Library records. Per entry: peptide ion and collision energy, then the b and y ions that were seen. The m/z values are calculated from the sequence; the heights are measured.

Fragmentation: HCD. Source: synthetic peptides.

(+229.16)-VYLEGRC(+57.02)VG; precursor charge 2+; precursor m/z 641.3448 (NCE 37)
175.108 | 5 [y2]; 329.239 | 59 [b1]; 335.138 | 9 [y3]; 474.279 | 57 [b6^2]; 491.239 | 5 [y4];
492.302 | 51 [b2]; 548.261 | 80 [y5]; 554.295 | 19 [b7^2]; 603.829 | 9 [b8^2]; 605.386 | 61 [b3];
677.304 | 16 [y6]; 734.429 | 73 [b4]; 790.388 | 29 [y7]; 791.450 | 27 [b5]; 947.551 | 4 [b6];
953.451 | 100 [y8]

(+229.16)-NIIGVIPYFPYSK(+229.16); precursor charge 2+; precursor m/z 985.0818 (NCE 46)
344.213 | 100 [b1]; 376.276 | 12 [y1]; 457.297 | 54 [b2]; 463.308 | 17 [y2]; 570.381 | 27 [b3];
626.371 | 7 [y3]; 627.403 | 69 [b4]; 723.424 | 25 [y4]; 726.471 | 22 [b5]; 839.555 | 5 [b6];
870.492 | 4 [y5]; 1130.608 | 1 [y7]

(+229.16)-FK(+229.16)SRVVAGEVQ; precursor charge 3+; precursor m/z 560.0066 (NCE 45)
147.076 | 100 [y1]; 246.145 | 11 [y2]; 367.752 | 5 [b2^2]; 377.239 | 5 [b1]; 411.268 | 4 [b3^2];
489.318 | 16 [b4^2]; 538.853 | 4 [b5^2]; 588.387 | 7 [b6^2]; 623.905 | 9 [b7^2]; 652.416 | 23 [b8^2];
716.937 | 31 [b9^2]

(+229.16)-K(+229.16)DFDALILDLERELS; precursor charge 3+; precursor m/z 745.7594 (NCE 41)
106.050 | 1 [y1]; 294.218 | 2 [b1^2]; 351.731 | 35 [b2^2]; 425.265 | 4 [b3^2]; 482.779 | 100 [b4^2];
504.278 | 13 [y4]; 518.297 | 41 [b5^2]; 574.839 | 32 [b6^2]; 587.428 | 2 [b1]; 631.381 | 11 [b7^2];
633.320 | 2 [y5]; 687.924 | 3 [b8^2]; 702.455 | 3 [b2]; 745.437 | 18 [b9^2]; 746.404 | 28 [y6];
801.979 | 1 [b10^2]; 861.431 | 9 [y7]; 866.500 | 1 [b11^2]; 964.550 | 10 [b4]; 974.515 | 10 [y8];
1035.588 | 5 [b5]; 1087.599 | 6 [y9]; 1148.672 | 3 [b6]; 1200.683 | 3 [y10]; 1271.721 | 6 [y11];
1533.816 | 1 [y13]